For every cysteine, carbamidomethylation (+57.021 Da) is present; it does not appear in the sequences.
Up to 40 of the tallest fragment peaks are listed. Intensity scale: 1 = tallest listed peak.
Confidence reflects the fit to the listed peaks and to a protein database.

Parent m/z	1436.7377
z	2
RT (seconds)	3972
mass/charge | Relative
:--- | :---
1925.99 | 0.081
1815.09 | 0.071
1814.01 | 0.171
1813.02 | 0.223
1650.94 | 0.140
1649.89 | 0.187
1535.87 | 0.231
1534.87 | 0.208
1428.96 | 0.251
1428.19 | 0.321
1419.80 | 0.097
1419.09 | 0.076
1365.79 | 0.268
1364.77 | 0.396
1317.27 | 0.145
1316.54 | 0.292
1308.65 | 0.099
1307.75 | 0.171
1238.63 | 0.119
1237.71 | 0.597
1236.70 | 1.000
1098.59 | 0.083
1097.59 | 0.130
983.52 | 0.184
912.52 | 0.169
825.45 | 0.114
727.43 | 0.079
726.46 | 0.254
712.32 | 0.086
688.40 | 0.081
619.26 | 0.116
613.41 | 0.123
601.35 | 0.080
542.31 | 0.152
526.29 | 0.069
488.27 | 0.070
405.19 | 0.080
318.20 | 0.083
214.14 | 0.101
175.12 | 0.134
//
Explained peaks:
  175.12 y1
  526.29 y4
  613.41 y5
  726.46 y6
  912.52 y8
  983.52 y9
  1236.70 y12
  1307.75 y13
  1364.77 y14
  1534.87 y16
  1649.89 y17
  825.45 y17^2+
  1813.02 y18
  1925.99 y19
  1316.54 y26^2+
  542.31 b5-17
  1419.80 b13-18
  214.14 a2
  1428.19 parent-18^2+
  727.43 y6 13C
  1237.71 y12 13C
  1308.65 y13 13C
  1365.79 y14 13C
  1535.87 y16 13C
  1650.94 y17 13C
  1814.01 y18 13C
Match: QLPYGSTLSLYDVAGAPGVAADLSHVDR - confident
Mods: none; Chemical formula: C127H198N34O42; Calculated mass: 2871.4403 Da; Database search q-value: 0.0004; Protein: malate dehydrogenase (Tb10.61.0980, Q387X2); Taxon: Trypanosoma brucei; Neutral mass: 2871.461 Da; Order taken from the database: Q1-L2, P3-S9, V13-A14, P17-V19, A21-D22, H25-D27

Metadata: The analysed material came from Trypanosoma brucei. The study asks how the organizer protein RESC14 shapes protein interactions within the RNA editing substrate binding complex in Trypanosoma brucei mitochondria. RESC6 and RESC8 were TurboID-tagged in a RESC14 RNAi background, biotinylated mitochondrial proteins were pulled down with streptavidin, and the parental 29-13 cells served as the negative control. Biotin labelling (100 µM, 20 min), mitochondrial isolation, streptavidin bead pulldown, SDS-aided on-bead precipitation and trypsin digestion; nano-LC on a 65 cm CSH C18 column, Orbitrap Fusion Lumos, DDA with HCD and ion trap MS2. Sample details: strain: procyclic form 29-13; material: mitochondrial extract; extract: streptavidin pulldown of biotinylated proteins; genotype: parental (no TurboID). Proteins were cut into peptides with trypsin. Which instrument and fragmentation? Orbitrap Fusion Lumos and HCD. Expect fragment mass errors of up to 0.5 m/z.